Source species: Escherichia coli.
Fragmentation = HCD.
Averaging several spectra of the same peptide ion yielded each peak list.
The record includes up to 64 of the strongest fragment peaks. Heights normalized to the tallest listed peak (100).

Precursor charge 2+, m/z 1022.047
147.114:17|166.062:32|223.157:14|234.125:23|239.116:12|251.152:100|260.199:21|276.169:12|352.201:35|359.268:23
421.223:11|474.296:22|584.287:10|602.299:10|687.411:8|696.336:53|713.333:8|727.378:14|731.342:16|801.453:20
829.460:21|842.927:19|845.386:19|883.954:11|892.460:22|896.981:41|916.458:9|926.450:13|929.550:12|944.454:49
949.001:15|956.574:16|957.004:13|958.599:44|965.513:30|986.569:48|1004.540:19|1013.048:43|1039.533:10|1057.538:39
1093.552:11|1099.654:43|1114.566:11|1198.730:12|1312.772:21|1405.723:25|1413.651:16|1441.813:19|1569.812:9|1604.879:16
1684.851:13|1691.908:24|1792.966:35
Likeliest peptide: IHTSYENVLGKNNVDVIK [99%]
Chemical formula: C90H147N25O29; Monoisotopic mass: 2042.0797 Da; Cleavages seen: 16 of 17; Protein match: Glutathione reductase (gor, P06715); Position in protein: 95-112; Organism: Escherichia coli
Annotation: 147.114 = y1, 260.199 = y2, 359.268 = y3, 474.296 = y4, 687.411 = y6, 801.453 = y7, 929.550 = y8, 986.569 = y9, 1099.654 = y10, 1198.730 = y11, 1312.772 = y12, 1441.813 = y13, 1604.879 = y14, 1691.908 = y15, 1792.966 = y16, 896.981 = y16 2+, 965.513 = y17 2+, 251.152 = b2, 352.201 = b3, 602.299 = b5, 731.342 = b6, 845.386 = b7, 944.454 = b8, 1057.538 = b9, 1114.566 = b10, 1569.812 = b14, 1684.851 = b15, 842.927 = b15 2+, 892.460 = b16 2+, 949.001 = b17 2+, 957.004 = y17-NH3 2+, 421.223 = b4-H2O, 584.287 = b5-H2O, 713.333 = b6-H2O, 926.450 = b8-H2O, 1039.533 = b9-H2O, 883.954 = b16-NH3 2+, 223.157 = a2, 916.458 = a8, 1013.048 = precursor-H2O 2+, 239.116 = internal HT